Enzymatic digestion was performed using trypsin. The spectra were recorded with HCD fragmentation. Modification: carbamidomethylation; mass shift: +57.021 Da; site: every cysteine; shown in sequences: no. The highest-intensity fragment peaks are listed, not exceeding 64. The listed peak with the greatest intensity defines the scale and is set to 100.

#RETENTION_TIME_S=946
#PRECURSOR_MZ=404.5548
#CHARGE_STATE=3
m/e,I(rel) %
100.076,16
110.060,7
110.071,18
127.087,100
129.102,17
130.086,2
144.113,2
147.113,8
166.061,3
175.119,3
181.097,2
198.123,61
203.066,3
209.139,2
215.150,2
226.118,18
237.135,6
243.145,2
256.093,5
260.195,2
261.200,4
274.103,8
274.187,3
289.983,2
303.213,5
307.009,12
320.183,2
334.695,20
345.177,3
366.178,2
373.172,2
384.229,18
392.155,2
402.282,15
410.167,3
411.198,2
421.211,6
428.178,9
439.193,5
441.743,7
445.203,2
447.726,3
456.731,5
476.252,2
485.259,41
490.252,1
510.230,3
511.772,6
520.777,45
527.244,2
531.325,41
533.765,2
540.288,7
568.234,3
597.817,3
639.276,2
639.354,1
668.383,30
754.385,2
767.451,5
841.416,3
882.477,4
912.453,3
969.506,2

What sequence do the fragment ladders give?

Precursor at m/z 404.5548 and 3+, hence neutral mass 1210.643 Da.

y-ion series, C-terminus onward, starting at 19.018 (water plus a proton):
y1 147.113: +128.095 = K
y2 303.213: +156.100 = R
y3 402.282: +99.069 = V
y4 531.325: +129.043 = E
y5 668.383: +137.058 = H
y6 767.451: +99.068 = V
y7 882.477: +115.026 = D
y8 969.506: +87.029 = S
Remainder from the last y ion to MH+: 242.14 = a gap, perhaps E + L/I, or K + N

Series: b; read from: N-terminus; start: a proton (1.007):
b2 243.145: +242.138 = a gap, perhaps E + L/I, or K + N
b4 445.203: +202.058 = a gap, perhaps A + M, or D + S

Putting the steps together: {242.138}SDVHEVRK. This is not a full sequence.

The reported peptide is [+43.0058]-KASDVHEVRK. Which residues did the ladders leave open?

242.138: [+43.0058]-KA, 242.138 by calculation
Total: 1210.642 Da calculated, 1210.643 Da from the precursor.

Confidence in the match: secure, 99%
Fragment ions: 110.071 [H immonium], 129.102 [y1-H2O], 130.086 [y1-NH3], 144.113 [a1], 147.113 [y1], 203.066 [int SD], 209.139 [int VH-CO], 215.150 [a2], 226.118 [b2-NH3], 237.135 [int VH], 243.145 [b2], 256.093 [int ASD-H2O], 274.103 [int ASD], 303.213 [y2], 334.695 [y5 2+], 366.178 [int VHE], 373.172 [int ASDV], 384.229 [y6 2+], 402.282 [y3], 428.178 [b4-NH3], 439.193 [int SDVH], 441.743 [y7 2+], 445.203 [b4], 476.252 [y8-H2O 2+], 485.259 [y8 2+], 511.772 [y9-H2O 2+], 520.777 [y9 2+], 527.244 [b5-NH3], 531.325 [y4], 668.383 [y5], 767.451 [y6], 882.477 [y7], 969.506 [y8]